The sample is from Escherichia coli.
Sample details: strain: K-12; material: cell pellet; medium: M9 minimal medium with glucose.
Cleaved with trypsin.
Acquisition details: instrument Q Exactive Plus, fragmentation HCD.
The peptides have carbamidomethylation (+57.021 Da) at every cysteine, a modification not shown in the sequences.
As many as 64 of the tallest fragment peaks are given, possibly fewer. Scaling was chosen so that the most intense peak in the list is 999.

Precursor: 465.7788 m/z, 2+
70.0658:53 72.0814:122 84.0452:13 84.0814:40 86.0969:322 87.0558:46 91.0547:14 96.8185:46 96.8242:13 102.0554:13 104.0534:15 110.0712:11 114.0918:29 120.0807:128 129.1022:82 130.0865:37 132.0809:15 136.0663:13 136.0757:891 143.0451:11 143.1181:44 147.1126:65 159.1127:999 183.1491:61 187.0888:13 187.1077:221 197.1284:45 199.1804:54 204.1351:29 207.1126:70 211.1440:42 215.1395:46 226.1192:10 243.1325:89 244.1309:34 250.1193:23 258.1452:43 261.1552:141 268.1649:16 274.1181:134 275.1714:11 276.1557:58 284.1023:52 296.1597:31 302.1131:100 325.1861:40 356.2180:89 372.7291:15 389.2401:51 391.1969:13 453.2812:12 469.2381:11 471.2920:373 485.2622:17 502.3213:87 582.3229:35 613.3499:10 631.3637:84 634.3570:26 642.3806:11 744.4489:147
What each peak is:
ion	m/z
y1	147.1126
y2	276.1557
y3	389.2401
y4	502.3213
y5	631.3637
y6	744.4489
y6²⁺	372.7291
b2	187.1077
y1-H2O	129.1022
y1-NH3	130.0865
y2-H2O	258.1452
y5-H2O	613.3499
a2	159.1127
int(LE-CO)	215.1395
int(LE)	243.1325
int(LEL)	356.2180
int(ELIE)	485.2622
imm V	72.0814
imm E-H2O	84.0452
imm K-NH3	84.0814
imm L/I	86.0969
imm E	102.0554
Peptide: SVLELIEK [almost certain, 99%]
Mods: none
Elemental formula: C42H75N9O14
Monoisotopic mass: 929.5433 Da
Explained intensity: 49%
Backbone bonds with an ion: 6 of 7
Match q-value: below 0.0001
Protein's organism: Escherichia coli